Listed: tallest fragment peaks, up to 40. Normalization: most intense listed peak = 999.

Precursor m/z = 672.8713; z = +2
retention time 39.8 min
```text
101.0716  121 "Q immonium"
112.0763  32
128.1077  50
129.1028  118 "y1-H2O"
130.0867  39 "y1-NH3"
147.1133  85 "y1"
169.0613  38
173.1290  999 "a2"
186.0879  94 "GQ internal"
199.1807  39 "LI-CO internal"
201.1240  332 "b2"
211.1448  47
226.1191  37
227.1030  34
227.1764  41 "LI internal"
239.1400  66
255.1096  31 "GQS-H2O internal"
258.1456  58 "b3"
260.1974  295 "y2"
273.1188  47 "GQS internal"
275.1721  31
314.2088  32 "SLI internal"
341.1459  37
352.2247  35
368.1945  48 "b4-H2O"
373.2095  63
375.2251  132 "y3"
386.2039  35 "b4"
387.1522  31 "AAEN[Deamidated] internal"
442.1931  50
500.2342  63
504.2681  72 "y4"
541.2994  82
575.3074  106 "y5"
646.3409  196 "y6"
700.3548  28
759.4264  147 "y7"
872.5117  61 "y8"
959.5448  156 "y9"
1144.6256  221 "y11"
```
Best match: TVGQSLIAAEN[Deamidated]LK
How sure: 99%
Formula: C58H101N15O21 | Calculated monoisotopic mass: 1343.7296 Da | Bonds covered: 11 of 12 | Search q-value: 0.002 | Order not fixed by the main ion series: T1-V2

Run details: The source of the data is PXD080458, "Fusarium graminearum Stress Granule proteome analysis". The sample derives from Fusarium graminearum. Sample details: extract: stress granule-enriched fraction. Proteolysis was carried out with trypsin. Source instrument: Q Exactive.